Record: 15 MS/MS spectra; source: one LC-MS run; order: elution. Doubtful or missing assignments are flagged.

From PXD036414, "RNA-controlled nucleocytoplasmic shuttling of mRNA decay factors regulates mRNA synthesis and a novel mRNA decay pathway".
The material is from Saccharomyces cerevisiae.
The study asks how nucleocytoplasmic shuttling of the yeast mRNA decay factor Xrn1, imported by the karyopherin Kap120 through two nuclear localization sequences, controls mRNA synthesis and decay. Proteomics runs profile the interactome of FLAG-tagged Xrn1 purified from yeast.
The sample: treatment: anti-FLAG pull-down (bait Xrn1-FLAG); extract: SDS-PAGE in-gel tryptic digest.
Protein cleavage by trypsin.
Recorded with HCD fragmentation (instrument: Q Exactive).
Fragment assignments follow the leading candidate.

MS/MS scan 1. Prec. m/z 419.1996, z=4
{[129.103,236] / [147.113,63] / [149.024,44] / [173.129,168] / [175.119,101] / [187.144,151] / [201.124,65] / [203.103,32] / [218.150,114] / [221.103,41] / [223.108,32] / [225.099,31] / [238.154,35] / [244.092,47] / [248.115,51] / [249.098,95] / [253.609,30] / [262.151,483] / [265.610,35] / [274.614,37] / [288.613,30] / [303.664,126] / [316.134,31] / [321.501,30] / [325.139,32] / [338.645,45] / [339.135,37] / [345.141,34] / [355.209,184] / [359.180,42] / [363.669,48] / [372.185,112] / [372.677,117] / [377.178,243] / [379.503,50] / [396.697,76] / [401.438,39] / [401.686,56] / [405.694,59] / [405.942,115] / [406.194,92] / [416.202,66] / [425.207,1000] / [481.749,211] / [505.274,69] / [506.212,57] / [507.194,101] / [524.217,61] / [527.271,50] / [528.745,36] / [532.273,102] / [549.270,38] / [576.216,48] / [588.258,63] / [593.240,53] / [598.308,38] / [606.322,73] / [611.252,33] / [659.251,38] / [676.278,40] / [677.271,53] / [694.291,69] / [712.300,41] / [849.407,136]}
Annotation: {"y8^2": 425.21, "y2": 262.15, "y3": 377.18, "y9^2": 481.75, "y8": 849.41, "y5^2": 303.66, "y10^2": 532.27, "y1": 175.12, "b5-NH3": 507.19, "b2-NH3": 249.10, "y7^2": 396.70, "y5": 606.32, "y4": 505.27, "b7-H2O": 694.29, "y8-H2O^2": 416.20, "b5": 524.22, "b5-H2O": 506.21, "b6-H2O": 593.24, "b2-H2O": 248.12, "int GGE": 244.09, "y6-H2O^2": 359.18, "b7": 712.30, "int GGET": 345.14, "b6": 611.25, "b4-H2O^2": 225.10, "y9^3": 321.50, "b5-H2O^2": 253.61}
Peptide call: QHSNGSTIGGETKN[Deamidated]SR
ID confidence: 99%

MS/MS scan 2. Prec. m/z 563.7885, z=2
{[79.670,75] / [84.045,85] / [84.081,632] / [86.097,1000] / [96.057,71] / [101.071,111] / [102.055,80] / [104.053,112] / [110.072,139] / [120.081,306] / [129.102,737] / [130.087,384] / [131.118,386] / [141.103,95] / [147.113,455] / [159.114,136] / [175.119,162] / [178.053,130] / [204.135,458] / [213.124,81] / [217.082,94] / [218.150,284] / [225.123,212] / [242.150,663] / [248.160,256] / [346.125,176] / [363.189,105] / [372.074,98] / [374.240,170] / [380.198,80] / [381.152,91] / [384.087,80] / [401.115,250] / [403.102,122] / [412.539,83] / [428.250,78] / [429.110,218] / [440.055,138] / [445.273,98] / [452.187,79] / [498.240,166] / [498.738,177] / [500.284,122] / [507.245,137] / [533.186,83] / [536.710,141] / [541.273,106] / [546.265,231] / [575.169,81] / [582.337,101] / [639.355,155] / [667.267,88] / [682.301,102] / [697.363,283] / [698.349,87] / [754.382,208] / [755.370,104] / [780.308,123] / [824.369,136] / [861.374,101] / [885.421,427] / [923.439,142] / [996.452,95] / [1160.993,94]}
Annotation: {"immonium L/I": 86.10, "y1-H2O": 129.10, "b2": 242.15, "immonium K-NH3": 84.08, "y1": 147.11, "y7": 885.42, "y1-NH3": 130.09, "b2-NH3": 225.12, "y6": 754.38, "y8-NH3^2": 498.74, "y8-H2O^2": 498.24, "y5": 639.36, "immonium H": 110.07, "y8^2": 507.25, "immonium M": 104.05, "immonium Q": 101.07, "b5": 682.30, "y4": 445.27, "y8-NH3": 996.45, "immonium Q-NH3": 84.05, "y4-NH3": 428.25}
Peptide call: LQMDH[Carbamidomethyl]QAVK
ID confidence: 45%
Other contenders: LQMD[Carbamidomethyl]HQAVK, probability 15%; LQM[Carbamidomethyl]DHQAVK, probability 10%
Positional isomers that this scan does not fully resolve.

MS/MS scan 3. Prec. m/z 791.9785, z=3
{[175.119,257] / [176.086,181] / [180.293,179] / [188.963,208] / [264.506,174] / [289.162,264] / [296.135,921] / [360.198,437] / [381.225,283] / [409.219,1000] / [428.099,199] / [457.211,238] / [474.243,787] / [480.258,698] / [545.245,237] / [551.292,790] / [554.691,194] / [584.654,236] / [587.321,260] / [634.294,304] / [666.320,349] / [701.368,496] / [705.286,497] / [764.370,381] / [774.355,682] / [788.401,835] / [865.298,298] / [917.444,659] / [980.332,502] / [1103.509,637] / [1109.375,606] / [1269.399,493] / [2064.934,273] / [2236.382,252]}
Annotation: {"y7": 788.40, "y4": 474.24, "y8": 917.44, "y10": 1103.51, "b8": 1109.38, "b7": 980.33, "b5": 705.29, "y6": 701.37, "b9": 1269.40, "y3": 360.20, "b6": 865.30, "y2": 289.16, "y5": 587.32, "y1": 175.12, "y4-NH3": 457.21, "b4": 545.25}
Peptide call: VREC[Carbamidomethyl]C[Carbamidomethyl]C[Carbamidomethyl]DEC[Carbamidomethyl]GEESNLNANR picked at isotope +2
ID confidence: 99%

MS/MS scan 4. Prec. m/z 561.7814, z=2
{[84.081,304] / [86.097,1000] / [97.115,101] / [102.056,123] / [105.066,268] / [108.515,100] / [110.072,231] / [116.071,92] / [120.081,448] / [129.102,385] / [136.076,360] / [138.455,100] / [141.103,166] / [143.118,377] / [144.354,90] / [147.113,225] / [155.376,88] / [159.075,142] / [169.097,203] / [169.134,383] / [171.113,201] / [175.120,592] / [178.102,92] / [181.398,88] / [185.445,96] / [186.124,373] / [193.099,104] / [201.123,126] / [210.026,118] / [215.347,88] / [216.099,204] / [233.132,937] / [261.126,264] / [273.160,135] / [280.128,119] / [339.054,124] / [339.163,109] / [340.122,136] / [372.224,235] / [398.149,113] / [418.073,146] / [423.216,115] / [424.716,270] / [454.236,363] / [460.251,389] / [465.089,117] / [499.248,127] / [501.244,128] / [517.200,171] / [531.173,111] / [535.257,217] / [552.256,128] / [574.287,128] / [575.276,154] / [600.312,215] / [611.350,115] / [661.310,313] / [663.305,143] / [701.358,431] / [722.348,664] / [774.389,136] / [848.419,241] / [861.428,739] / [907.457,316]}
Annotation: {"immonium L/I": 86.10, "a2": 233.13, "y9": 861.43, "y1-H2O": 129.10, "y7": 661.31, "immonium K-NH3": 84.08, "b2": 261.13, "y4": 372.22, "y1": 147.11, "y8": 774.39, "y6": 574.29, "y2-NH3": 201.12}
Peptide call: M[Oxidation]ISISSDGPAK picked at isotope +1
ID confidence: 99%

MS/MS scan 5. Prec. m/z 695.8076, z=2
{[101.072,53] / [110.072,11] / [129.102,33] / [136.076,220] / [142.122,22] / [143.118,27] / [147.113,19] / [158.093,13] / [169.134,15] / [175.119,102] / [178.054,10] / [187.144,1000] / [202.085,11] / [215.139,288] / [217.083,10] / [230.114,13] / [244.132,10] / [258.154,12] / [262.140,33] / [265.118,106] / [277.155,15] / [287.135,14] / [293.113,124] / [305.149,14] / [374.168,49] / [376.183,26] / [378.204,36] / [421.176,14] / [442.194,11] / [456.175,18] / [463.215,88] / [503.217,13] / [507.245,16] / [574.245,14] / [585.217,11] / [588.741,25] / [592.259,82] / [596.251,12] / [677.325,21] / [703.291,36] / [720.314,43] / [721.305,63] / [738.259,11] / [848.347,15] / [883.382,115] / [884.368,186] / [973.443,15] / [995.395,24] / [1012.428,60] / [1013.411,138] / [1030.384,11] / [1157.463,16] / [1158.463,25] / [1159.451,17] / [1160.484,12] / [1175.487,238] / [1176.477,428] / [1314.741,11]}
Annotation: {"a2": 187.14, "y9": 1176.48, "b2": 215.14, "immonium Y": 136.08, "y7": 884.37, "y8": 1013.41, "int YE": 293.11, "int YE-CO": 265.12, "y4": 463.22, "y5": 592.26, "y6": 721.31, "b3": 378.20, "y6-H2O": 703.29, "y1-H2O": 129.10, "y2": 262.14, "y3": 376.18, "y9-H2O": 1158.46, "y9^2": 588.74, "y8-H2O": 995.40, "y1": 147.11, "int YEY": 456.18, "y9-NH3": 1159.45, "b4": 507.25, "int IY": 277.16, "y5-H2O": 574.25, "int YEYQ[Deamidated]": 585.22, "y2-H2O": 244.13, "int ES": 217.08}
Peptide call: TIYEYQ[Deamidated]ESNDK
ID confidence: 95%

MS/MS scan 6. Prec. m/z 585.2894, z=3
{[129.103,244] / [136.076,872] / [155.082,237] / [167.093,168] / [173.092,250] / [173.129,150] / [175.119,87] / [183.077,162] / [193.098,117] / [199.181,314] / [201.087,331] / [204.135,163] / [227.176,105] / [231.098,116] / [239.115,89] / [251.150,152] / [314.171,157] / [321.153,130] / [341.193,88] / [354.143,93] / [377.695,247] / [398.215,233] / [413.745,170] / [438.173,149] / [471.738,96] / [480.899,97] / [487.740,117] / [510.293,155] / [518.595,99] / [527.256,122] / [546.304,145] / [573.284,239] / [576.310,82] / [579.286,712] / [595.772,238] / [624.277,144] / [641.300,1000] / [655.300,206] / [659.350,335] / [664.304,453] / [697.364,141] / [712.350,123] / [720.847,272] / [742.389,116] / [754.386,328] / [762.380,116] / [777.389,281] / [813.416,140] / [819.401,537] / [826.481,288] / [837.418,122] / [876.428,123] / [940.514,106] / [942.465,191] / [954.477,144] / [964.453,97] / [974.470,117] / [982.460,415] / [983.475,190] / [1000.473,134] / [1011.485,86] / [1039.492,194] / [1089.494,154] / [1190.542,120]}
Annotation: {"y5": 641.30, "immonium Y": 136.08, "prec-H2O^3": 579.29, "b8-H2O": 819.40, "y11^2": 664.30, "b9-H2O": 982.46, "b2": 201.09, "y6": 754.39, "int LL-CO": 199.18, "y13^2": 777.39, "y12^2": 720.85, "a2": 173.09, "y6^2": 377.70, "y1-H2O": 129.10, "y10^2": 595.77, "y3": 398.22, "y11-H2O^2": 655.30, "y2": 204.14, "b2-H2O": 183.08, "b3": 314.17, "y9": 1089.49, "int LH": 251.15, "int NEH[Carbamidomethyl]": 438.17, "b5-H2O": 546.30, "y5-NH3": 624.28, "b9": 1000.47, "y5^2": 321.15, "y4": 527.26, "b8": 837.42, "y10": 1190.54, "y8^2": 487.74, "y8": 974.47, "b7-H2O": 762.38, "int LL": 227.18, "y13^3": 518.60, "y12^3": 480.90, "int HTD": 354.14, "int HT": 239.12}
Peptide call: EALLHTDGYINEH[Carbamidomethyl]GK
ID confidence: 55%
Other contenders: EALLHTDGYINE[Carbamidomethyl]HGK, probability 15%
Positional isomers that this scan does not fully resolve.

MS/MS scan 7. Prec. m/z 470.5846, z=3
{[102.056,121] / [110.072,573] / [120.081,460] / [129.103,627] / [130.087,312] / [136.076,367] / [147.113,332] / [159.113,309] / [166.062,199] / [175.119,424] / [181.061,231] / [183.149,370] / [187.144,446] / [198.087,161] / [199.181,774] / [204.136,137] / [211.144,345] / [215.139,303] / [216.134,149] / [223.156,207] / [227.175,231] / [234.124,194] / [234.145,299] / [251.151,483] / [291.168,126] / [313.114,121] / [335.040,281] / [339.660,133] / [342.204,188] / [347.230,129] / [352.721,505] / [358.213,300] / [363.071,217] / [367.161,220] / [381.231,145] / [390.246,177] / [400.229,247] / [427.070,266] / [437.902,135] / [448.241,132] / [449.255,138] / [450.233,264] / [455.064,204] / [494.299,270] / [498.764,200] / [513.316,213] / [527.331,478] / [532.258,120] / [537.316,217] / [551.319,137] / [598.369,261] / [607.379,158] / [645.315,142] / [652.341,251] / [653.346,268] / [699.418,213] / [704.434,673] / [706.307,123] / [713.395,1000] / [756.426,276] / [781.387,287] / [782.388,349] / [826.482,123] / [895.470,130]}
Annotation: {"y6": 704.43, "y1-H2O": 129.10, "immonium H": 110.07, "y6^2": 352.72, "immonium F": 120.08, "y1": 147.11, "y1-NH3": 130.09, "int PLF": 358.21, "y2": 234.15, "y4": 494.30, "b2-CH4SO": 198.09, "y5": 607.38, "y2-H2O": 216.13, "y3": 347.23, "b5": 706.31, "b8^2": 532.26}
Peptide call: NM[Oxidation]H[Carbamidomethyl]LHPLFLSK
ID confidence: 35%
Other contenders: NM[Oxidation]HLH[Carbamidomethyl]PLFLSK, probability 35%; [Carbamidomethyl]-NM[Oxidation]HLHPLFLSK, probability 5%
Positional isomers that this scan does not fully resolve.

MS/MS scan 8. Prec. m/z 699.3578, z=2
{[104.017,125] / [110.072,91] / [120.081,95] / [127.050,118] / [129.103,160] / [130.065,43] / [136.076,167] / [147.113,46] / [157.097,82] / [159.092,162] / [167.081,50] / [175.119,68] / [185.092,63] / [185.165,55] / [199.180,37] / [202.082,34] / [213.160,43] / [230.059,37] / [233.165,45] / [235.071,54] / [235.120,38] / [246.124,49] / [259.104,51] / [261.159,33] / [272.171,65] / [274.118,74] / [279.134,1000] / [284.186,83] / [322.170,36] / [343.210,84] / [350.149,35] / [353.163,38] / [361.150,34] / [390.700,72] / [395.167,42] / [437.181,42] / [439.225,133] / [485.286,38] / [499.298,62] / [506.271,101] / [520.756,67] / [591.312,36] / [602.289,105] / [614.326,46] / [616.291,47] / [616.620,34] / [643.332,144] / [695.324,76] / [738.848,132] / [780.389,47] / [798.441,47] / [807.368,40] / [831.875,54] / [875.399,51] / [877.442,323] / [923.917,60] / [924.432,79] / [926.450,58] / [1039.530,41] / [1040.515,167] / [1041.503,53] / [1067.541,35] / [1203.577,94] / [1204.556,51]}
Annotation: {"immonium Y": 136.08, "y1": 175.12, "y8": 926.45, "b3": 259.10, "y9": 1039.53, "b2": 202.08}
Peptide call: NSGVLYDSLVSSR picked at isotope +1
ID confidence: 45%

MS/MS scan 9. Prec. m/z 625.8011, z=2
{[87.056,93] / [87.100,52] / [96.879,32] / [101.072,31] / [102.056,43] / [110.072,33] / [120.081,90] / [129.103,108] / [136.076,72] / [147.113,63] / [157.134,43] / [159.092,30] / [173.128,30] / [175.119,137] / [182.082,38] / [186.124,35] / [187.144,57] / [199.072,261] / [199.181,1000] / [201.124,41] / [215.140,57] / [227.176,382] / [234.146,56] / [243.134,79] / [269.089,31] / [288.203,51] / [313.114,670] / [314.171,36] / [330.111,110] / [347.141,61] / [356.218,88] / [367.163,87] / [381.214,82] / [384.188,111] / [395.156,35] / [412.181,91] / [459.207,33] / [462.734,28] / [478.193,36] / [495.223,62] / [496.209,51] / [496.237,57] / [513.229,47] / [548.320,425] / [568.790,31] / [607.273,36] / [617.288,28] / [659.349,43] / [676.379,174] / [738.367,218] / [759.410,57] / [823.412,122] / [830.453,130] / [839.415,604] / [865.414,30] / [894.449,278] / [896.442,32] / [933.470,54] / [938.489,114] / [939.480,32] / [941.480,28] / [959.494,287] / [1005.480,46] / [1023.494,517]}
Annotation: {"b3": 313.11, "y7": 839.42, "b2": 199.07, "y6": 738.37, "y8": 938.49, "a4": 384.19, "y1-H2O": 129.10, "immonium N": 87.06, "b4": 412.18, "immonium F": 120.08, "y3": 381.21, "y1": 147.11, "b5-H2O": 495.22, "y4": 496.24, "y2": 234.15, "b5-NH3": 496.21, "b5": 513.23, "immonium E": 102.06, "y5-H2O": 607.27, "b4-NH3": 395.16, "int TLED": 459.21, "prec-NH3^2": 617.29}
Peptide call: TN[Ammonia-loss]NVTLEDFSK
ID confidence: 60%
Other contenders: TNN[Ammonia-loss]VTLEDFSK, probability 15%
Positional isomers that this scan does not fully resolve.

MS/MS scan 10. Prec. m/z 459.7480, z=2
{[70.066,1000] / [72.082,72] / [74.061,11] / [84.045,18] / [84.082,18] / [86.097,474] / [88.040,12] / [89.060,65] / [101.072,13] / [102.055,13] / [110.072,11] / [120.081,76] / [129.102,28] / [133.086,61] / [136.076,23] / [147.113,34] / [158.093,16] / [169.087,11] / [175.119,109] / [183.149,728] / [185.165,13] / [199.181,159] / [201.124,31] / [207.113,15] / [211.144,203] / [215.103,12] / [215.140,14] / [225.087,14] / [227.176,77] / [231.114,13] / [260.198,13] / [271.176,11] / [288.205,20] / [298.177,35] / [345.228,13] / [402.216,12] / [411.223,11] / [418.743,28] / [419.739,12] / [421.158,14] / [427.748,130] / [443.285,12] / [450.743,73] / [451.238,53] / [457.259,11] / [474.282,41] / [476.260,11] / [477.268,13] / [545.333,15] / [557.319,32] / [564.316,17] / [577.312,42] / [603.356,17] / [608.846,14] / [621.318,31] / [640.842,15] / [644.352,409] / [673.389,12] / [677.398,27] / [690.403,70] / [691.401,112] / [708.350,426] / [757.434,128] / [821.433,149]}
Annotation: {"immonium P": 70.07, "a2": 183.15, "immonium L/I": 86.10, "y5": 708.35, "y5-CH4SO": 644.35, "b2": 211.14, "y6": 821.43, "prec-CH4SO^2": 427.75, "y6-CH4SO": 757.43, "y1": 175.12, "prec-H2O^2": 450.74, "prec-NH3^2": 451.24, "y3": 474.28, "b3": 298.18, "y4-CH4SO": 557.32, "y4": 621.32, "int LS": 201.12, "y2": 288.21, "y1-NH3": 158.09, "int SM[Oxidation]W": 421.16, "y6-H2O^2": 402.22, "y6^2": 411.22, "y3-NH3": 457.26, "y2-NH3": 271.18}
Peptide call: PLSM[Oxidation]WLR
ID confidence: 99%

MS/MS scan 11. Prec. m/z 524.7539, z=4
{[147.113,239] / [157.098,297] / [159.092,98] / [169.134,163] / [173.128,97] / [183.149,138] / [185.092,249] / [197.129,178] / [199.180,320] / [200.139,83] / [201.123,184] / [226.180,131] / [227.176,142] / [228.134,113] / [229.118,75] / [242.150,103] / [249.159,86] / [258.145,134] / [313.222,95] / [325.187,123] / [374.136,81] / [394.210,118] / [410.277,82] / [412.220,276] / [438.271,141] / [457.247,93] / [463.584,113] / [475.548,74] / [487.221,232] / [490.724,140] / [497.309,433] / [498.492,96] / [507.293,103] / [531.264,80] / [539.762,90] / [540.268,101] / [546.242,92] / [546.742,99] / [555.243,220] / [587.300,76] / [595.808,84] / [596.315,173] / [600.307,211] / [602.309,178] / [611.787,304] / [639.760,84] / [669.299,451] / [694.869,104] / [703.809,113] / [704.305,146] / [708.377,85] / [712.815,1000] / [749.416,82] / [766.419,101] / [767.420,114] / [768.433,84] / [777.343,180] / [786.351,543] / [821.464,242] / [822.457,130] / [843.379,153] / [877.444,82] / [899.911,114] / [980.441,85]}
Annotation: {"y11^2": 712.82, "y12^2": 786.35, "y10^2": 669.30, "y9^2": 611.79, "a2": 157.10, "b5": 412.22, "b2": 185.09, "y1": 147.11, "y8^2": 555.24, "int DI-CO": 201.12, "y12-H2O^2": 777.34, "y6": 843.38, "y11-NH3^2": 704.31, "int PLGGI": 438.27, "y7^2": 490.72, "y2-H2O": 258.15, "int PLGG": 325.19, "b5-H2O": 394.21, "y15^2": 899.91, "y11-H2O^2": 703.81, "int LGG": 228.13, "b6-H2O": 507.29, "y8-H2O^2 M+1": 546.74, "y8-H2O^2": 546.24, "y7": 980.44, "int DI": 229.12, "y11^3": 475.55}
Peptide call: SPLGGIFSDIEHNH[Carbamidomethyl]C[Carbamidomethyl]VEK
ID confidence: 70%

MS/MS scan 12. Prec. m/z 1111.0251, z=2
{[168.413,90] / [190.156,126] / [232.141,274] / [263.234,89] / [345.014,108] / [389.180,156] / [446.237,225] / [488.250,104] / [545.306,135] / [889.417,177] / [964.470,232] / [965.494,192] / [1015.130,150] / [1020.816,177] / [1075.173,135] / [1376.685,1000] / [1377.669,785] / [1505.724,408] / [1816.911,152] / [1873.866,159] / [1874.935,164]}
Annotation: {"y13": 1376.69, "y14": 1505.72, "y2": 232.14, "y4": 446.24, "y17": 1816.91, "y5": 545.31}
Peptide call: M[Oxidation]AQ[Deamidated]GPTLEPFDNGTSLVVDGR
ID confidence: 70%
Other contenders: M[Oxidation]AQGPTLEPFDNGTSLVVDGR picked at isotope +1, probability 15%
A deamidated peptide is hard to tell from a heavier isotope of the unmodified one.

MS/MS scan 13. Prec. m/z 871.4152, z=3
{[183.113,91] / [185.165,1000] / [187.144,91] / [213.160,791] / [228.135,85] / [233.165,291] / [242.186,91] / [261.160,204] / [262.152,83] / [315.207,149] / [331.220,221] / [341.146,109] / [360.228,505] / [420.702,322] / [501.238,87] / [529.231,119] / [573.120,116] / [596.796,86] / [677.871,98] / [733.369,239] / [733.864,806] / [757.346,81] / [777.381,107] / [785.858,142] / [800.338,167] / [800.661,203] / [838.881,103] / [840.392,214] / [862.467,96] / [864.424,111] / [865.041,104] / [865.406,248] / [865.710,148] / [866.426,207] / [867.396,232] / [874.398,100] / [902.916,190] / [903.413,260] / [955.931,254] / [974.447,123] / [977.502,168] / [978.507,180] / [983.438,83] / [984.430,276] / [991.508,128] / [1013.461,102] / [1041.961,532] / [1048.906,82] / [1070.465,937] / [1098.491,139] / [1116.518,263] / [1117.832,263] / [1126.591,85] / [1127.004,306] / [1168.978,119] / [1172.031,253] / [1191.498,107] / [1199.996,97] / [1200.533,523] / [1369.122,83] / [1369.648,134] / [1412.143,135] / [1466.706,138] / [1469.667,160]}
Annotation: {"a2": 185.17, "y19^2": 1070.47, "b2": 213.16, "y18^2": 1041.96, "y21^2": 1200.53, "b3": 360.23, "y7^2": 420.70, "y20^2": 1127.00, "int IF-CO": 233.17, "y17^2": 984.43, "y16^2 M+1": 903.41, "prec-H2O^3": 865.41, "y15^2": 867.40, "y2": 331.22, "y7": 840.39, "int IF": 261.16, "y16^2": 902.92, "y14^2": 785.86, "y13^2": 757.35}
Peptide call: VIFLGDYAYGGETTID[Carbamidomethyl]GYSSDRR
ID confidence: 35%
Other contenders: VIFLGDYAYGGE[Carbamidomethyl]TTIDGYSSDRR, probability 20%; VIFLGD[Carbamidomethyl]YAYGGETTIDGYSSDRR, probability 15%
Positional isomers that this scan does not fully resolve.

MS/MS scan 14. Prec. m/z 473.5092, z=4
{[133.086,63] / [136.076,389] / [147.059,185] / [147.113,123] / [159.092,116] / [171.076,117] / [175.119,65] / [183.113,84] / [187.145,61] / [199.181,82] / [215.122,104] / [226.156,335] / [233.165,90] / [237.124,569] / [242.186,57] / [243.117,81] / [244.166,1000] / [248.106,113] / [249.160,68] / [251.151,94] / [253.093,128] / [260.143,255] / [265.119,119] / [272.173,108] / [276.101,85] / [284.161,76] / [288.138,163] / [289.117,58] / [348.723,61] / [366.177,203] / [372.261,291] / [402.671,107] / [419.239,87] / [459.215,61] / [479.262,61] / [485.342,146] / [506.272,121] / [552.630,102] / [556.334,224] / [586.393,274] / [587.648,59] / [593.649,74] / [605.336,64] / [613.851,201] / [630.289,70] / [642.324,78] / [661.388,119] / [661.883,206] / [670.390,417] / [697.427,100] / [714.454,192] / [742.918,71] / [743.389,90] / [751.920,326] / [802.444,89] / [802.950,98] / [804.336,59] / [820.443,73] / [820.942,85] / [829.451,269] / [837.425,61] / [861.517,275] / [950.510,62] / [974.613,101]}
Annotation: {"y2": 244.17, "int TY-CO": 237.12, "y11^2": 670.39, "immonium Y": 136.08, "y2-H2O": 226.16, "y12^2": 751.92, "y3": 372.26, "y7": 861.52, "y5": 586.39, "a2": 260.14, "y9^2": 556.33, "y11-NH3^2": 661.88, "int IDH": 366.18, "y10^2": 613.85, "y6": 714.45, "b2": 288.14, "y4": 485.34, "int DH": 253.09, "y1": 147.11, "int TY": 265.12, "y11-H2O^2": 661.39, "int C[Propionamide]T-CO": 248.11, "y8": 974.61, "y6-NH3": 697.43, "y13^2 M+1": 802.95, "int HL": 251.15, "y13^2": 802.44, "int C[Propionamide]T": 276.10, "y12-H2O^2": 742.92, "y10-NH3^2": 605.34, "y6-H2O^2": 348.72, "b7^2": 459.22, "int IDHL": 479.26, "int IK": 242.19}
Peptide call: IC[Propionamide]TYIDHLFQTIKPK
ID confidence: 75%

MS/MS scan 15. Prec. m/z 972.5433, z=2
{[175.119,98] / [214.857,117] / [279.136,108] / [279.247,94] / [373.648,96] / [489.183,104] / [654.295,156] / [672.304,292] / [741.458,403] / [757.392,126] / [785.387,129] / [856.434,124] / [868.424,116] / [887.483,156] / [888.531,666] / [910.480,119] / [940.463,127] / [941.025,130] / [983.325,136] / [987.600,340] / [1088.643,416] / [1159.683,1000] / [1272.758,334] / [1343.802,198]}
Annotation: {"y11": 1159.68, "y8": 888.53, "y10": 1088.64, "y7": 741.46, "y9": 987.60, "y12": 1272.76, "b6": 672.30, "y13": 1343.80, "y16^2": 887.48, "b6-H2O": 654.30, "b7": 785.39, "a7": 757.39, "y1": 175.12}
Peptide call: IGPM[Oxidation]E[Carbamidomethyl]AIATVFPVTGLVR
ID confidence: 20%
Other contenders: [Carbamidomethyl]-IGPM[Oxidation]EAIATVFPVTGLVR, probability 15%
Positional isomers that this scan does not fully resolve.